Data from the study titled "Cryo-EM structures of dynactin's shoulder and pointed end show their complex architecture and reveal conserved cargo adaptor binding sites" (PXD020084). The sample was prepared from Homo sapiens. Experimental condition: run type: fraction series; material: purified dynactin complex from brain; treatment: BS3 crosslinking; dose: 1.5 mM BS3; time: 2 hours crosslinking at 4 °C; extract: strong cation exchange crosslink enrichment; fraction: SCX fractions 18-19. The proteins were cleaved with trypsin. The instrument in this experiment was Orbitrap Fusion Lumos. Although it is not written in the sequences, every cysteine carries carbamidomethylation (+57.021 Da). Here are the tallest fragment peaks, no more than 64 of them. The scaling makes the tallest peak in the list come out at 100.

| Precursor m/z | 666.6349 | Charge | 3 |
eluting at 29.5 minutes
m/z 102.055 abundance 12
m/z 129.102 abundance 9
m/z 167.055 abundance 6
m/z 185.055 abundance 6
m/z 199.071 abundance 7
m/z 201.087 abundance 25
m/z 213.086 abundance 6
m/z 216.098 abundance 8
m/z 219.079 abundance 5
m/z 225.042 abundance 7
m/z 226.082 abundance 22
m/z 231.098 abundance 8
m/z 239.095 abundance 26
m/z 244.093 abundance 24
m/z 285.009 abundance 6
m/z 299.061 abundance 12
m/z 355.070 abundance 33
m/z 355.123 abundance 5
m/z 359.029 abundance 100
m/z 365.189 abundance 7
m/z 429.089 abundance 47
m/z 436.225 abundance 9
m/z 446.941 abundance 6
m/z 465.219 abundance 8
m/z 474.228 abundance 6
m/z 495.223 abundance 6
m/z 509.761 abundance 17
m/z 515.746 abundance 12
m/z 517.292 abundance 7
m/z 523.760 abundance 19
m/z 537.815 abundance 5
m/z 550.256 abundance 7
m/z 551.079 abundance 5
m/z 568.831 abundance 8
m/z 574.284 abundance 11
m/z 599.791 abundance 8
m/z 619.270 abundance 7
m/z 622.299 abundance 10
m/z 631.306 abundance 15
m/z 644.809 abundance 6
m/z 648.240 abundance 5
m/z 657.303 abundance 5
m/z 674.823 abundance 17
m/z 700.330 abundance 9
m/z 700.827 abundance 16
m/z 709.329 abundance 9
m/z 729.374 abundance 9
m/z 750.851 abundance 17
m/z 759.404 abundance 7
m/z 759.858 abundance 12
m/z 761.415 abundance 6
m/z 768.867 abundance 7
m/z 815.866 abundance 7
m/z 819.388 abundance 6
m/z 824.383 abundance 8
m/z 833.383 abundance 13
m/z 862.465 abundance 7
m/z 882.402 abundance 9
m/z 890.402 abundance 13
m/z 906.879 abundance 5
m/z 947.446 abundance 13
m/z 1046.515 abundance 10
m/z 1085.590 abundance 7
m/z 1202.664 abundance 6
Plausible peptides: {"MTRKPDSMVTNSSTENEA": "99%"}
Modified residues: none
Elemental formula: C78H132N24O33S2
Theoretical neutral mass: 1996.8830 Da
Precursor error: -0.1 ppm
Explained intensity: 30%
From protein: Cytoplasmic dynein 1 light intermediate chain 2 (DYNC1LI2, O43237)
Location: 475-492
Taxon: Homo sapiens
Order not shown by the fragments: M1-K4, P5-D6, S7-M8, S13-T14, E17-A18
Ion assignments:
m/z 102.055 abundance 12 label imm(E)
m/z 129.102 abundance 9 label n/a
m/z 167.055 abundance 6 label n/a
m/z 185.055 abundance 6 label n/a
m/z 199.071 abundance 7 label n/a
m/z 201.087 abundance 25 label y2-18
m/z 213.086 abundance 6 label n/a
m/z 216.098 abundance 8 label n/a
m/z 219.079 abundance 5 label n/a
m/z 225.042 abundance 7 label n/a
m/z 226.082 abundance 22 label n/a
m/z 231.098 abundance 8 label n/a
m/z 239.095 abundance 26 label n/a
m/z 244.093 abundance 24 label n/a
m/z 285.009 abundance 6 label n/a
m/z 299.061 abundance 12 label n/a
m/z 355.070 abundance 33 label n/a
m/z 355.123 abundance 5 label n/a
m/z 359.029 abundance 100 label n/a
m/z 365.189 abundance 7 label b6^2
m/z 429.089 abundance 47 label n/a
m/z 436.225 abundance 9 label n/a
m/z 446.941 abundance 6 label n/a
m/z 465.219 abundance 8 label b8-18^2
m/z 474.228 abundance 6 label b8^2
m/z 495.223 abundance 6 label n/a
m/z 509.761 abundance 17 label n/a
m/z 515.746 abundance 12 label n/a
m/z 517.292 abundance 7 label b4
m/z 523.760 abundance 19 label b9^2
m/z 537.815 abundance 5 label n/a
m/z 550.256 abundance 7 label n/a
m/z 551.079 abundance 5 label n/a
m/z 568.831 abundance 8 label n/a
m/z 574.284 abundance 11 label b10^2
m/z 599.791 abundance 8 label n/a
m/z 619.270 abundance 7 label n/a
m/z 622.299 abundance 10 label b11-18^2
m/z 631.306 abundance 15 label b11^2
m/z 644.809 abundance 6 label n/a
m/z 648.240 abundance 5 label n/a
m/z 657.303 abundance 5 label n/a
m/z 674.823 abundance 17 label b12^2
m/z 700.330 abundance 9 label n/a
m/z 700.827 abundance 16 label n/a
m/z 709.329 abundance 9 label b13-18^2
m/z 729.374 abundance 9 label b6
m/z 750.851 abundance 17 label n/a
m/z 759.404 abundance 7 label n/a
m/z 759.858 abundance 12 label b14-18^2
m/z 761.415 abundance 6 label n/a
m/z 768.867 abundance 7 label b14^2
m/z 815.866 abundance 7 label n/a
m/z 819.388 abundance 6 label n/a
m/z 824.383 abundance 8 label b15-18^2
m/z 833.383 abundance 13 label b15^2
m/z 862.465 abundance 7 label n/a
m/z 882.402 abundance 9 label n/a
m/z 890.402 abundance 13 label b16^2
m/z 906.879 abundance 5 label n/a
m/z 947.446 abundance 13 label b8
m/z 1046.515 abundance 10 label b9
m/z 1085.590 abundance 7 label n/a
m/z 1202.664 abundance 6 label n/a